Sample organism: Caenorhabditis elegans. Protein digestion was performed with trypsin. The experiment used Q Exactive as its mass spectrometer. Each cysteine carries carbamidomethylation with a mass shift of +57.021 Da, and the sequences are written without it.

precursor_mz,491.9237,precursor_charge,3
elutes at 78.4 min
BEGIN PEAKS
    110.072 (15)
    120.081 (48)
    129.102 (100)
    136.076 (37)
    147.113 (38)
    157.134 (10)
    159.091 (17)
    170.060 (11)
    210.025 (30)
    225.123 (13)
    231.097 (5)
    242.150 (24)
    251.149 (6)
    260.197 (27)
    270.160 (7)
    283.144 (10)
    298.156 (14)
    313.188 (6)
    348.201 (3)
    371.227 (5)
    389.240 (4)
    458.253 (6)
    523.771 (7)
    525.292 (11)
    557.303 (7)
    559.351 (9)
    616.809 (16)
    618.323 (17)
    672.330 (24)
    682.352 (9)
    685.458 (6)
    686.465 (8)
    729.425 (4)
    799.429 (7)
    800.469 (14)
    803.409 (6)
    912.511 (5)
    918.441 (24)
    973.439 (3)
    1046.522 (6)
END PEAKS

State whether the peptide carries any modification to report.
No, none to report.

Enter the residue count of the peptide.
It has 12 residues.

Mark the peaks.
y1 +K = 147.113, y2 +I = 260.197, y3 +E = 389.240, y5 +GL = 559.351, y7 +ED = 803.409, y8 +D = 918.441, y9^2 +K = 523.771, y10^2 +W = 616.809, b2 +LQ = 242.150, y1-18 = 129.102, y3-18 = 371.227, y11-17^2 = 672.330, b2-17 = 225.123, imm(W) = 159.091

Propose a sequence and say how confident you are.
LQWKDEDGLEIK
P(correct): 0.99

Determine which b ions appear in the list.
b2.

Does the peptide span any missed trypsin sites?
Uncut after K4; total 1.